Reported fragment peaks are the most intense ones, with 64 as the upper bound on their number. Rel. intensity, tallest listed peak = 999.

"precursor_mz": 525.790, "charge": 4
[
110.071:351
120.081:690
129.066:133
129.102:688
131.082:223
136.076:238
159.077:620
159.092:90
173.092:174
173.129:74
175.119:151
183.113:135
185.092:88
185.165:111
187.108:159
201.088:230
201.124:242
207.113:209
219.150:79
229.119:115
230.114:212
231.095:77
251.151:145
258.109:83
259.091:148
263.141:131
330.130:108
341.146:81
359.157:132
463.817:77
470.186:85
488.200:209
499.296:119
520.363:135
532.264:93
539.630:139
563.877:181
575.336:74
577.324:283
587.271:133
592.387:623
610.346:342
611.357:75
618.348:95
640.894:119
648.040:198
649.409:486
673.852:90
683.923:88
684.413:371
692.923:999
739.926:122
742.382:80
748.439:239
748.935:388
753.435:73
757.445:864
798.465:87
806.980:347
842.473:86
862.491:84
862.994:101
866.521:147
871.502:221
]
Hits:
1) TGAEEVESNGSLQKLIRIR (0.99)
Monoisotopic mass: 2099.1335 Da | Matched intensity: 63% | Backbone bonds with an ion: 12 of 18 | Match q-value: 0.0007 | Protein: Calpain-2 catalytic subunit (CAPN2, P17655) | Protein positions: 267-285 | Taxon: Homo sapiens | Precursor neutral mass: 2099.131 Da | Residues whose order the peaks leave open: T1-G2, Q13-I18
Assigned peaks: 692.923 = y12++, 757.445 = y13++, 592.387 = y10++, 159.077 = b2+, 649.409 = y11++, 748.935 = y13-NH3++, 684.413 = y12-NH3++, 806.980 = y14++, 201.124 = internal-SL, 748.439 = y13-H2O++, 201.088 = internal-AE, 131.082 = a2+, 871.502 = y15++, 230.114 = b3+, 488.200 = b5+, 563.877 = y9++, 173.092 = internal-AE-CO, 175.119 = y1+, 259.091 = internal-EE, 183.113 = internal-SL-H2O, 520.363 = y8++, 129.066 = internal-GA, 587.271 = b6+, 359.157 = b4+, 640.894 = y11-NH3++, 229.119 = internal-EV, 330.130 = internal-AEE, 862.994 = y15-NH3++, 683.923 = y12-H2O++, 798.465 = y14-NH3++, 470.186 = b5-H2O+, 862.491 = y15-H2O++, 258.109 = internal-GAE, 341.146 = b4-H2O+, 463.817 = y7++, 173.129 = internal-SL-CO

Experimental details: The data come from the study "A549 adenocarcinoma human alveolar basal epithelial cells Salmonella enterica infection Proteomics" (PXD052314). The study covers Escherichia coli and Homo sapiens. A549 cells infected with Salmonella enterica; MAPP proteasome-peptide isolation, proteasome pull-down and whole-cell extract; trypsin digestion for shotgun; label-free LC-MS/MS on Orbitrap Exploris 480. The peptides were not produced by a protease digestion step. MS/MS on Orbitrap Exploris 480, fragmentation by HCD.